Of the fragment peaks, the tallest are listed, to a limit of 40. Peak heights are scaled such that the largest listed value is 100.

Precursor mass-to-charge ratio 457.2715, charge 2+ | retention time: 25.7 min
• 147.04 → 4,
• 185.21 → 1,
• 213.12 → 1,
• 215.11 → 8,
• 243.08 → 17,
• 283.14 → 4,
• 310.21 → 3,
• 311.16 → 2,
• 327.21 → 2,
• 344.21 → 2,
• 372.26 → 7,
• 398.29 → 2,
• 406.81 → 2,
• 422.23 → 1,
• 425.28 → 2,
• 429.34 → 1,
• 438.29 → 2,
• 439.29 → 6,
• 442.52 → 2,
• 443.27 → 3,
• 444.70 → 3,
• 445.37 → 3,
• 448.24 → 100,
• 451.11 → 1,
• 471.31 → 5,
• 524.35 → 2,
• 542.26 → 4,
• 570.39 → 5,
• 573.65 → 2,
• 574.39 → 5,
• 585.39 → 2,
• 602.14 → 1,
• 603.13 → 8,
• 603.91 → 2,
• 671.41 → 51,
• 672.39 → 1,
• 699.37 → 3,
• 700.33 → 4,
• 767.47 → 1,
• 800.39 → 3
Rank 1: IETVVPQK, very high
Modifications: none
Calculated mass: 912.5280 Da
Precursor mass error: +0.5 ppm
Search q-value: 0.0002
Protein's organism: Clostridioides difficile
Precursor neutral mass: 912.528 Da
Order not shown by the fragments: P6-Q7
Marked peaks:
147.04  y(1)+
372.26  y(3)+
471.31  y(4)+
570.39  y(5)+
671.41  y(6)+
800.39  y(7)+
243.08  b(2)+
344.21  b(3)+
443.27  b(4)+
542.26  b(5)+
767.47  b(7)+
425.28  b(4)-H2O+
524.35  b(5)-H2O+
215.11  a(2)+
448.24  precursor-H2O++
672.39  y(6)+ isotope

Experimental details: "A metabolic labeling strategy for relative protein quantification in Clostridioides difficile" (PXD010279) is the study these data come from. Taxonomy: Clostridioides difficile 630. Cytosolic protein from sonicated cells, 14N sample mixed 1:1 with 15N heavy standard, SDS-PAGE with 10 gel slices, in-gel trypsin digestion, iRT peptides; nanoLC C18 80 min gradient, LTQ Orbitrap Velos Pro, top-20 DDA. Experimental condition: strain: 630Δerm; material: cells; extract: cytosolic protein fraction; medium: brain heart infusion (BHI) complex medium; time: late exponential phase; internal standard: 15N-labelled cells grown on 15N-CDCM. Proteolytic enzyme: trypsin. Instrument = LTQ Orbitrap Velos; fragmentation = CID. Expect fragment mass errors of up to 0.5 m/z.